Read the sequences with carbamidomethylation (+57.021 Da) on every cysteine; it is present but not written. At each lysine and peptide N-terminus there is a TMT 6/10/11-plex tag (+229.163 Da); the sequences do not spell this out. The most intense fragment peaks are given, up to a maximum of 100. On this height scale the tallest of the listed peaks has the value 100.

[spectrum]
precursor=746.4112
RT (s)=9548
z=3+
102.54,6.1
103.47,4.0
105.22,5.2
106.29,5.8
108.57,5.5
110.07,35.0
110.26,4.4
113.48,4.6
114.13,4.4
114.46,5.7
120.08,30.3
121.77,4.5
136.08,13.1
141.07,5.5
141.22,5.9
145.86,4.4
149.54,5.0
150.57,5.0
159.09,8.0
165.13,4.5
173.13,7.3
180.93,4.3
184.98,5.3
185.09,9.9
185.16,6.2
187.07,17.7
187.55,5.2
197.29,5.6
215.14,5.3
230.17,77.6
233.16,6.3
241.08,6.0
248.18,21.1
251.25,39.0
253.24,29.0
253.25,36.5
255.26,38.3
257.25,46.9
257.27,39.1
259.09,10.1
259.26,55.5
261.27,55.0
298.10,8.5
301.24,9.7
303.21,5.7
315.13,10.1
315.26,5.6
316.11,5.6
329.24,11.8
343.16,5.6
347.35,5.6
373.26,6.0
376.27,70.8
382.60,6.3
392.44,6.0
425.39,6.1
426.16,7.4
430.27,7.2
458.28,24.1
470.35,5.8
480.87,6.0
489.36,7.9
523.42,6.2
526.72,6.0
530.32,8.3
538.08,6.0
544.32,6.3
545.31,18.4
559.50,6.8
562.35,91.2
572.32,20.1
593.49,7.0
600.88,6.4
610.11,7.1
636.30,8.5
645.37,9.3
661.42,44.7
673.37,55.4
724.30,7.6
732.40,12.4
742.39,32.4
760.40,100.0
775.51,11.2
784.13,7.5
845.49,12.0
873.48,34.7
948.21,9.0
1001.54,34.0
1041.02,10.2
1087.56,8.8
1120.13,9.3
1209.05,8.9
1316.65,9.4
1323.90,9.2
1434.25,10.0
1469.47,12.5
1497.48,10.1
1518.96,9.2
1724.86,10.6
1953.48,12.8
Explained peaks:
y1 +K	376.27
y2 +W	562.35
y3 +V	661.42
b1 +V	329.24
b2 +E	458.28
b3 +S	545.31
b4 +Q	673.37
b5 +S	760.40
b6 +I	873.48
b7 +Q	1001.54
b10 +GEE	1316.65
b5-H2O	742.39
a1	301.24
a4	645.37
a5	732.40
a6	845.49
GEE-H2O internal	298.10
QGE internal	315.13
GEE internal	316.11
imm F	120.08
imm W	159.09
intact tag	230.17
Shortlist: {"VESQSIQGEEFLVWK": 0.99}
Modifications: only the fixed ones
Chemical formula: C97[13C]8H163N21[15N]2O30
Calculated mass: 2236.2145 Da
Mass error: -1.2 ppm
Source protein: Inner nuclear membrane protein Man1 (MGAL_10B046346, A0A8B6DTL7)
Protein positions: 535-549
Measured neutral mass: 2236.212 Da
Residues whose order the peaks leave open: G8-E10, F11-L12

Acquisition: Taxonomy: Mytilus galloprovincialis. Proteins were proteolysed with trypsin. For these measurements the instrument was LTQ Orbitrap Elite.